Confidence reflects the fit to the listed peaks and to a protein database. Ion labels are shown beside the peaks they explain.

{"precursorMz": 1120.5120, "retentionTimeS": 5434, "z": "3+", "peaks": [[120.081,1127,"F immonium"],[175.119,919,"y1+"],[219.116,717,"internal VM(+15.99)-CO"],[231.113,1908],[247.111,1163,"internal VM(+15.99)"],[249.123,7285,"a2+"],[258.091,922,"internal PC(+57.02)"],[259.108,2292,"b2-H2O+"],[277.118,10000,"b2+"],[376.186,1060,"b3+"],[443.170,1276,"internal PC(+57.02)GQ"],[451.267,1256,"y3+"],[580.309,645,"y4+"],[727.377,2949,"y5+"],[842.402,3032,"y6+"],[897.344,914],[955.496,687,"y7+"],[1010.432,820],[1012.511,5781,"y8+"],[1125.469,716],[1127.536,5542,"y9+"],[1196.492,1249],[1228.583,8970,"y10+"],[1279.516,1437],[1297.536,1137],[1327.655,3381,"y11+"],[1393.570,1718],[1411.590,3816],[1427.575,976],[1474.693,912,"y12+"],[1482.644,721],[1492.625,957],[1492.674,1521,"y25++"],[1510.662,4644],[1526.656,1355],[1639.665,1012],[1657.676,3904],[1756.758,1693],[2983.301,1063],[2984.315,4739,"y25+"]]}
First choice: EFVPC(+57.02)GQWMHIDATNVM(+15.99)VTN(+0.98)GIDFEYLR
ID confidence: fairly high, 85%
Modified residues: carbamidomethylation on C5, oxidation on M17 and deamidation on N20
Calculated mass: 3358.5097 Da
Matched intensity: 69%
Backbone bonds with an ion: 13 of 27
Protein's organism: Drosophila melanogaster
Measured neutral mass: 3358.514 Da
Order not shown by the fragments: E1-F2, P4-V16, Y26-L27

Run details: The biological source of the sample is Drosophila melanogaster. Sample details: strain: w1118; material: sperm from seminal vesicles; time: 7 days old; medium: cornmeal medium. Proteins were subjected to digestion with trypsin. Instrument of acquisition: Q Exactive.